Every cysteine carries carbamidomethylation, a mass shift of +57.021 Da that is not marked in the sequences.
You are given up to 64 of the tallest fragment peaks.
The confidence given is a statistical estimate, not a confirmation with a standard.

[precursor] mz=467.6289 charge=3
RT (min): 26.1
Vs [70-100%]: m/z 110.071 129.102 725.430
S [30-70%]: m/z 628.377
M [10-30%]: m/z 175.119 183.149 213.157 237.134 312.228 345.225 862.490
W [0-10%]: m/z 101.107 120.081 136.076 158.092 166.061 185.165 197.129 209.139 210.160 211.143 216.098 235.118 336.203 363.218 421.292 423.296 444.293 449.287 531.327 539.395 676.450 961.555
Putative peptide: KVLVVHPPTLAAR
Confidence: 0.99
Mods: none
Share of listed intensity explained: 66%
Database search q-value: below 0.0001
Measured neutral mass: 1399.865 Da
Identified fragments: 101.107 a1, 110.071 Imm-H, 158.092 y1-17, 175.119 y1, 185.165 int(VL-28), 209.139 int(VH-28), 210.160 b2-18, 211.143 b2-17, 213.157 int(VL), 235.118 int(HP), 237.134 int(VH), 312.228 int(VLV), 336.203 int(VVH), 363.218 y7^2, 423.296 b4-17, 449.287 int(LVVH), 531.327 y5, 539.395 b5, 628.377 y6, 676.450 b6, 725.430 y7, 862.490 y8, 961.555 y9

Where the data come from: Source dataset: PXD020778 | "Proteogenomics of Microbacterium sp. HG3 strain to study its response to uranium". Origin (species): Microbacterium sp. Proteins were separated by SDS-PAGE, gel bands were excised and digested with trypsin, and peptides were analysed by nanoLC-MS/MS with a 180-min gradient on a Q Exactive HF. The sample: strain: HG3. Digestion was done with trypsin. The mass spectrometer used for acquisition was Q Exactive HF.